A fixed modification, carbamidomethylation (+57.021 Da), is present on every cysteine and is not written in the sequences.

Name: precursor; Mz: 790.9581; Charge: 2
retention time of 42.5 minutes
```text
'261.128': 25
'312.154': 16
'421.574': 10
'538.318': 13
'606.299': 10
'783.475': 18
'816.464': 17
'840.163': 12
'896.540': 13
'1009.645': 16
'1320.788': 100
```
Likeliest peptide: LM(+15.99)PDVLLLDLGLPR, highly likely, 90%
Formula: C72H125N17O20S
Monoisotopic mass: 1579.9008 Da
Mass error: +0.6 ppm
Matched intensity: 63%
Backbone bonds with an ion: 3 of 13
Taxon: Myxococcus xanthus
Measured neutral mass: 1579.902 Da
Stretches of unproven order: L1-M2, P3-V5, L8-R14
Fragment ions:
1320.788	y12
261.128	b2
783.475	y7
1009.645	y9

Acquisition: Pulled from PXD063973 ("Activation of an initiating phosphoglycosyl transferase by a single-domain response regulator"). The sample is from Myxococcus xanthus DK 1622. The sample: strain: DK1622 background; material: cells. For digestion, trypsin was used. The instrument was Orbitrap Exploris 480, and the fragmentation method was HCD.